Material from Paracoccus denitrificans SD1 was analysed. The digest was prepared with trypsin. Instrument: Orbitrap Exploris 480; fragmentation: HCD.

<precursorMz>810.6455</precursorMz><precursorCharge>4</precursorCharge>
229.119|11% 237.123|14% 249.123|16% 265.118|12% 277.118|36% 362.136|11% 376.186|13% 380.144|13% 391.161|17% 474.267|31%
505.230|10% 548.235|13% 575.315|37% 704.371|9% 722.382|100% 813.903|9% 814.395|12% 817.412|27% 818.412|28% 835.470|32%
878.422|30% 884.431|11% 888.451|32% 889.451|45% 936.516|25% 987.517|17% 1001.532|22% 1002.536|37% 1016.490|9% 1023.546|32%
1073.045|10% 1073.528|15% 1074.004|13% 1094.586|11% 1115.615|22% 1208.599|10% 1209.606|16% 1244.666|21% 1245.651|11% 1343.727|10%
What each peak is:
int VE	229.119
a2	237.123
int FT	249.123
b2	265.118
b3-H2O	362.136
b3	380.144
int FGAD	391.161
y4	474.267
b5	548.235
y5	575.315
y6-H2O	704.371
y6	722.382
b15 2+	813.903
y7	835.470
b16 2+	878.422
y8	936.516
y9	1023.546
y10	1094.586
y11	1209.606
Ranking:
- YTDPAPFNAARPEPVEFGADASTLFTGIER (90%)
Modifications: none; Molecular formula: C146H215N37O47; Calculated mass: 3238.5571 Da; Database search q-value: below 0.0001; Protein's organism: Paracoccus denitrificans; Neutral mass: 3238.553 Da; Order not fixed by the main ion series: Y1-T2, P4-A5, P6-V15, F17-A19, G27-R30
Likely also present: FEVELIAPIAMEEK, charge 2, m/z 809.93; its peaks: b2 277.118, b3 376.186, b4 505.230, y7 817.412, y8 888.451, y9 1001.532